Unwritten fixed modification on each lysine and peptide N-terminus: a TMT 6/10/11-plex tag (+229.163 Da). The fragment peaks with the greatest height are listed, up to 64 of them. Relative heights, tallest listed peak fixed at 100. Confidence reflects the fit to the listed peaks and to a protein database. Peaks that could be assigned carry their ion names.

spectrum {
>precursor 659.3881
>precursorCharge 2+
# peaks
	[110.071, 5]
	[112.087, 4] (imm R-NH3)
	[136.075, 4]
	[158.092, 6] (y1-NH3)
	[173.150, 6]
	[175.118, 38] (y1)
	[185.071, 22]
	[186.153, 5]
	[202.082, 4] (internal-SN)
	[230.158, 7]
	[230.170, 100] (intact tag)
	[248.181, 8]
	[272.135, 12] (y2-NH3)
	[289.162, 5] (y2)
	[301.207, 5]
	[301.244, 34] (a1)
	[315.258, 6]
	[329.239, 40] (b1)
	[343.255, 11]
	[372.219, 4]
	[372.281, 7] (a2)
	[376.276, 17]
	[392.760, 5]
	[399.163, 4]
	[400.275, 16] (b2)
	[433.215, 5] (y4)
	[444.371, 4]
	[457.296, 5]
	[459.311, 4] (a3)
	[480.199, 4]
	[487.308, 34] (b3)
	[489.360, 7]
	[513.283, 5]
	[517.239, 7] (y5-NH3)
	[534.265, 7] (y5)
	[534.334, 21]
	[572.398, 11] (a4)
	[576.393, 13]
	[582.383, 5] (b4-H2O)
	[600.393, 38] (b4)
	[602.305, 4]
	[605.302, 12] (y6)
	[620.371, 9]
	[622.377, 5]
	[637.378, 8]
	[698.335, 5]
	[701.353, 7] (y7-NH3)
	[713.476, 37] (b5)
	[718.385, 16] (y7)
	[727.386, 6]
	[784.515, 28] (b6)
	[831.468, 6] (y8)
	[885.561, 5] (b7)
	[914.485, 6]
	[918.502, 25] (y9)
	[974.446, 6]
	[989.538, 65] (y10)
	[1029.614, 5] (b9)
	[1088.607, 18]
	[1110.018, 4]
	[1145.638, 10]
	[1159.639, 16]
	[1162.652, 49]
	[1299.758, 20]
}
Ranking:
* VASILATGSNR, very high
Elemental formula: C53[13C]4H101N16[15N]O18; Theoretical neutral mass: 1316.7615 Da; Mass error: +0.1 ppm; Explained intensity: 64%

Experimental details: Species of origin: Canis lupus familiaris. Recorded for this sample: strain: MDCK-II. Digest: trypsin. Spectrometer: Orbitrap Fusion Lumos.